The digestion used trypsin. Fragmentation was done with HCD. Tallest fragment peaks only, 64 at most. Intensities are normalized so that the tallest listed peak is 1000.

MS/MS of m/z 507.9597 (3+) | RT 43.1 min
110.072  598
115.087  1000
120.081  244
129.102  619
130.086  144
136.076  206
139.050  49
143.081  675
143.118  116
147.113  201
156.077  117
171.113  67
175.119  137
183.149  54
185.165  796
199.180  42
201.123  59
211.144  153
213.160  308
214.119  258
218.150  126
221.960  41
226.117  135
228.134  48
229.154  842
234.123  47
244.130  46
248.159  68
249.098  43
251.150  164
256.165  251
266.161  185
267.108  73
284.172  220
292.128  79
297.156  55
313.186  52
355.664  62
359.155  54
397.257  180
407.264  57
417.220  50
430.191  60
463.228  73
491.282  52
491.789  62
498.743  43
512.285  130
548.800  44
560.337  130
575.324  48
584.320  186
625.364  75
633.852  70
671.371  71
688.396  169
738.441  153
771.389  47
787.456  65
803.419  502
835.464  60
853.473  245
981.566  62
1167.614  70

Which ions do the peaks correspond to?
110.072	H immonium
115.087	a1
129.102	y1-H2O
130.086	y1-NH3
143.081	b1
143.118	int. VA-CO
147.113	y1
171.113	int. VA
185.165	int. LV-CO
213.160	int. LV
244.130	int. DK
251.150	int. LH
256.165	b2
266.161	y2-H2O
284.172	y2
313.186	y5++
359.155	int. DKD
397.257	y3
430.191	int. ADKD
491.282	y8++
491.789	y8++ iso1
512.285	y4
548.800	y9++
575.324	y10-H2O++
584.320	y10++
625.364	y5
633.852	y11++
738.441	y6
835.464	y7-H2O
853.473	y7
981.566	y8
1167.614	y10

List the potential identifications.
[Carbamyl]-VLVADKDLLDLHK
Match probability: 99%